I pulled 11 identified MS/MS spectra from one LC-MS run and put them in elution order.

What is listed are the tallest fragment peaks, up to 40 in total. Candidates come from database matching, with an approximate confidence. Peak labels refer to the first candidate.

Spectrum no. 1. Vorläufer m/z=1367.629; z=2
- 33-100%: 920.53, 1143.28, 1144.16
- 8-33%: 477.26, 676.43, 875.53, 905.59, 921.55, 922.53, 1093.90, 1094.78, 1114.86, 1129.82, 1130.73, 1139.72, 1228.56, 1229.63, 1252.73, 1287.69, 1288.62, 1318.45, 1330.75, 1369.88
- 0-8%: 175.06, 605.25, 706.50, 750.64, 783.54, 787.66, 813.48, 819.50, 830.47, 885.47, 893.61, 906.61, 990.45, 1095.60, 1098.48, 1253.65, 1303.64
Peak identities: y23(2+) (1094.78); y13 (1287.69); y13+i (1288.62); y5 (477.26); y9 (875.53); y7 (676.43); b10-H2O (885.47); y1 (175.06); y6 (605.25)
Best match: STLSSASGPDSGIESAPAEDQAAQGTSGR
Chance of being right: 90%
Bonds covered: 7 of 28; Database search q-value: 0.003; Observed mass: 2733.243 Da

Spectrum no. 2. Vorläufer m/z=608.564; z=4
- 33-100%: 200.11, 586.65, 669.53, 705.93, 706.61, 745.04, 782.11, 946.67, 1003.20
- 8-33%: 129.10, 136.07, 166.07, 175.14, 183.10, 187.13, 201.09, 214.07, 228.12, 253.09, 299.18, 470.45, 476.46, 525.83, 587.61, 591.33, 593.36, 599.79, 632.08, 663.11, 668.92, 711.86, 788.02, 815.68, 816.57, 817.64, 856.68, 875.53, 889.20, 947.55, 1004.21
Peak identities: y18(3+) (745.04); y16(2+) (1003.20); b2 (200.11); y15(2+) (946.67); y7(2+) (476.46); y12(2+) (788.02); b2-NH3 (183.10); y17(3+) (711.86); y10(2+) (663.11); y14(2+) (889.20); y14(3+) (593.36); y12(3+) (525.83); y1 (175.14); b3 (299.18)
Best match: AQVQLDSDHLEEDIHRLKER
Chance of being right: 90%
Bonds covered: 9 of 19; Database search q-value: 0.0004; Observed mass: 2430.227 Da

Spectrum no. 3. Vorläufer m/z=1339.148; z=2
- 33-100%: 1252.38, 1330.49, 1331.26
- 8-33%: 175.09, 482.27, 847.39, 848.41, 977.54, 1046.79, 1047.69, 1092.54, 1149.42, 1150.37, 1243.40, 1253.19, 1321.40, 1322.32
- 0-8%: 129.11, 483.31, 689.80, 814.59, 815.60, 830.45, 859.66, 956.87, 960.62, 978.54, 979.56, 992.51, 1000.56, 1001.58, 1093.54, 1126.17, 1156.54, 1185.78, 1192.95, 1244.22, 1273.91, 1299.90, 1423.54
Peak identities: p-H2O(2+) (1330.49); b22(2+) or y22-H2O(2+) (1252.38); b7 (847.39); y1 (175.09); b4 (482.27); b7+i (848.41); y9 (977.54); y10 (1092.54); b10 (1185.78); y9+i (978.54); y15(2+) (859.66); b7-NH3 (830.45); y10+i (1093.54); b4+i (483.31); b8 (960.62); a1 (129.11)
Best match: RPIDSYDLPKREDDTSGMLPTDR
Chance of being right: 90%
Bonds covered: 7 of 22; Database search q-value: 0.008; Observed mass: 2676.281 Da

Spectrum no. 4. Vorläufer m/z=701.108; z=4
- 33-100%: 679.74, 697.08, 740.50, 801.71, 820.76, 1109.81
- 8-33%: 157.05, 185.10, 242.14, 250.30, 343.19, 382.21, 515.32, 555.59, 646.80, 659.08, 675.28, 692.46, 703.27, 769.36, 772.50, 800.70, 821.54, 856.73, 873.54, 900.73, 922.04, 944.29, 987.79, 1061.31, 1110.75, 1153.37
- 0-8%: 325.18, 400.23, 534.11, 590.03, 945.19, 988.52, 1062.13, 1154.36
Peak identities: y21(3+) (740.50); y24(3+) or b25(3+) (820.76); y23(3+) (801.71); y21(2+) (1109.81); y15(2+) (800.70); y26(3+) (873.54); y19(2+) (987.79); b22(3+) (692.46); a2 or y1-H2O (157.05); y12(2+) (646.80); y4(2+) (250.30); y22(3+) (769.36); y19(3+) (659.08); b2 (185.10); y18(2+) (944.29); b3 (242.14); y20(2+) (1061.31); y14(3+) (515.32); y17(2+) (900.73); y3 or b4 (343.19); y22(2+) (1153.37); b5-H2O (382.21); y16(2+) (856.73); b5 (400.23); y11(2+) (590.03); y15(3+) (534.11)
Best match: SPGTGPSPFSSSLGHINHLGGSLDRAPR
Chance of being right: 99%
Bonds covered: 16 of 27; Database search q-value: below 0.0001; Observed mass: 2800.403 Da

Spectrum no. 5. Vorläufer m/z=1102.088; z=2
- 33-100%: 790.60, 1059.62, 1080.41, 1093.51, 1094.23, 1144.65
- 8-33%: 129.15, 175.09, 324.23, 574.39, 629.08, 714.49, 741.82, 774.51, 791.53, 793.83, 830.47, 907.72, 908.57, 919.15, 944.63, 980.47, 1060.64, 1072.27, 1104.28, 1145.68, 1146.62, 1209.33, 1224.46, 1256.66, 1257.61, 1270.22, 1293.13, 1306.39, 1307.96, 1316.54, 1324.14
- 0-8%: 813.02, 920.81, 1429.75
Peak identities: p-H2O(2+) (1093.51); b10 (1059.62); y10 (1144.65); b10+i (1060.64); y10+i (1145.68); y5 (574.39); a1 (129.15); y7 (774.51); y18(2+) (980.47); y1 (175.09); b9 (944.63); b13 (1429.75)
Best match: RSTQGVTLTDLQEAEKTIGR
Chance of being right: 90%
Bonds covered: 6 of 19; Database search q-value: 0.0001; Observed mass: 2202.161 Da

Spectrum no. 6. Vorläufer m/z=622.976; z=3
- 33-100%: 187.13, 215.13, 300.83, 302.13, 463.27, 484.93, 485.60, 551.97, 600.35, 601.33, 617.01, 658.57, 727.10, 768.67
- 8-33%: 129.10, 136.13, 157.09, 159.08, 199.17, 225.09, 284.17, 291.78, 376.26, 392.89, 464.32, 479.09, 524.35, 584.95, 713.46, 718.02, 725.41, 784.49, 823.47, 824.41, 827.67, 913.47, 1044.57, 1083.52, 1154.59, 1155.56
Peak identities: y6(2+) (300.83); y6 (600.35); y5 (463.27); y14(2+) (727.10); y13(2+) (658.57); y16(3+) (551.97); a2 (187.13); p-H2O(3+) (617.01); b3 (302.13); y14(3+) (484.93); y6+i (601.33); b2 (215.13); b8 (823.47); y17(3+) (584.95); b11 (1154.59); y9 (913.47); y4 (376.26); b3-H2O (284.17); y7 (713.46); b11+i (1155.56); y8 (784.49); y1-H2O (157.09); a5 (524.35); y10 (1044.57); y5+i (464.32); b10 (1083.52); b8+i (824.41); y8(2+) (392.89)
Best match: DVSLHSALMEAIHSSGGR
Chance of being right: 99%
Bonds covered: 12 of 17; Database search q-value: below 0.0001; Observed mass: 1865.906 Da

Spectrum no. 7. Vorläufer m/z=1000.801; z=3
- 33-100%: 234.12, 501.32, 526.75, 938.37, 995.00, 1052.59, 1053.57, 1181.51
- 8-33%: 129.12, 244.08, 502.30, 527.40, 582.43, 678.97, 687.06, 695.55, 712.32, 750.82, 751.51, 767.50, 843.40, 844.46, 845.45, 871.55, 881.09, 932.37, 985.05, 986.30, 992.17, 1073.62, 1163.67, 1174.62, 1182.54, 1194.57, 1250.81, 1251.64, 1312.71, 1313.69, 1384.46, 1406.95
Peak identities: y10 (1052.59); y25(3+) (938.37); y5 (501.32); y10+i (1053.57); p-H2O(3+) (995.00); y10(2+) (526.75); y2 (234.12); y11 (1181.51); y13-NH3(2+) or y13-H2O(2+) (712.32); b22(2+) (1250.81); b7 (843.40); y7 (751.51); b10 (1174.62); b25(2+) (1384.46); y12 (1312.71); y11+i (1182.54); y1-H2O (129.12); y5+i (502.30); y25(2+) (1406.95); y12+i (1313.69); y11-H2O (1163.67)
Best match: STPSWQRSEDSLADQMEPTCHLPAVSK
Chance of being right: 90%
Bonds covered: 9 of 26; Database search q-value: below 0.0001; Observed mass: 2999.381 Da

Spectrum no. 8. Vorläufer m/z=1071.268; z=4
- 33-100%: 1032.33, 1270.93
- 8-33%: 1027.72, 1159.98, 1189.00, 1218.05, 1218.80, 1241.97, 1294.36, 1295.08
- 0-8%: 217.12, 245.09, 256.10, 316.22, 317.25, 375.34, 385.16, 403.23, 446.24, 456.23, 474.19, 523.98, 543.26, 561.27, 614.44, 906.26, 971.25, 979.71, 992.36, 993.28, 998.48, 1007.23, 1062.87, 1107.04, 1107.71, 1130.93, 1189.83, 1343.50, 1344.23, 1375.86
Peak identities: y32(3+) (1218.05); y35(3+) (1294.36); y31(3+) (1189.00); y26(3+) (998.48); b5-H2O (456.23); y8(2+) (523.98); b5 (474.19); b4 (403.23); b4-H2O (385.16); b6 (561.27); b3 (256.10)
Best match: SAPFASASSSAYYGGYSRPYGGDKPWPSLLDKEREESLR
Chance of being right: 90%
Bonds covered: 8 of 38; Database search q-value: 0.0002; Observed mass: 4281.043 Da

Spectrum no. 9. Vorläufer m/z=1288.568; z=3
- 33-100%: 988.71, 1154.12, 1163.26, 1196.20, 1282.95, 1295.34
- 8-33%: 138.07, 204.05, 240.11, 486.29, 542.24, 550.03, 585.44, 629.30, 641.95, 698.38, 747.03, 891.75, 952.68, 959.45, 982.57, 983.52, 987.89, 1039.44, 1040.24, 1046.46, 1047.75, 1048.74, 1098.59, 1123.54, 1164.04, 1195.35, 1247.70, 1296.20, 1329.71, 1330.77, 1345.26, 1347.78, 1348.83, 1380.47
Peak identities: y30(3+) (1154.12); y4 (486.29); y11(2+) (641.95); y8-H2O (983.52); y9 (1098.59); b6 (629.30); y17(2+) (987.89); y23(2+) (1345.26); y10(2+) (585.44); b9 (959.45); b10 (1046.46); y9(2+) (550.03); b5 (542.24); b7-H2O (698.38)
Best match: TDSTHSSNESEYTFSSEFAETEDIAPRTEEPIEK
Chance of being right: 90%
Bonds covered: 11 of 33; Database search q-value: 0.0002; Observed mass: 3862.682 Da

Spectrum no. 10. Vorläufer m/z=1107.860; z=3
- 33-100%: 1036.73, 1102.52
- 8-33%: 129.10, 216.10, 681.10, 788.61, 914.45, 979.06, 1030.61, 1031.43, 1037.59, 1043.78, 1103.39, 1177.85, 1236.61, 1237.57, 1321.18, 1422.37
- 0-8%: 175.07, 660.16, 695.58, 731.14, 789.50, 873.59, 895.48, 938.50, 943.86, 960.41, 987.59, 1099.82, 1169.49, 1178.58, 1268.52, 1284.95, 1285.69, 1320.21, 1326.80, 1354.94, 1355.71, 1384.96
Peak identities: b15(2+) (788.61); b20(2+) (1043.78); y20(2+) (1177.85); y9 (1236.61); b2 (216.10); y6 (873.59); y24(2+) (1384.96); y23(2+) (1320.21); b12(2+) (660.16); y1 (175.07); y22(2+) (1284.95); y7 (960.41); b13(2+) (695.58); b14(2+) (731.14); b25(3+) (895.48); b24(2+) (1268.52)
Best match: SKPLQEAVDRGHAADGPENLEFSSFMFWR
Chance of being right: 98%
Bonds covered: 15 of 28; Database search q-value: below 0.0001; Observed mass: 3320.558 Da

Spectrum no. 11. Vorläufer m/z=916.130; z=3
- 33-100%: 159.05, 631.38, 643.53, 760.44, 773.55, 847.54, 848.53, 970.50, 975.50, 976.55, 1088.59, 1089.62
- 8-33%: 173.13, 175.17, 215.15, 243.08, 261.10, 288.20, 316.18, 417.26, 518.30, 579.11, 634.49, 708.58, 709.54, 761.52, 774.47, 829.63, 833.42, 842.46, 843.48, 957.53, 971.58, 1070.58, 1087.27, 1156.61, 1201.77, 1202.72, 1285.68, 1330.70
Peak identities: y8 (975.50); y7 (847.54); y9 (1088.59); b11(2+) (643.53); y8+i (976.55); y9+i (1089.62); imm(W) (159.05); y7+i (848.53); b9 (970.50); b13(2+) (773.55); y5 (631.38); y6 (760.44); y2 (288.20); b9+i (971.58); y10 (1201.77); y1 (175.17); y4 (518.30); y8-H2O (957.53); b11-H2O(2+) (634.49); b10(2+) (579.11); y3 (417.26); b10 (1156.61); b8 (842.46); y5(2+) (316.18); b11 (1285.68); y10+i (1202.72); y6+i (761.52); y11 (1330.70); b2 (173.13); y9-H2O (1070.58)
Best match: ATAQNKDLQWEMELLQSELTELR
Chance of being right: 99%
Bonds covered: 16 of 22; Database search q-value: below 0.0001; Observed mass: 2745.368 Da

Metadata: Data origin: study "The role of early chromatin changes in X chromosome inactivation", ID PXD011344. Sample species: Mus musculus. The sample: strain: TX1072 female embryonic stem cell line or derived clone; material: embryonic stem cell nuclear extract; extract: anti-FLAG immunoprecipitation, on-bead digest. Proteolysis: trypsin. Mass spectrometer: Orbitrap Fusion. Fragmentation method: HCD. The fragment scans are low resolution (about ±0.5 m/z).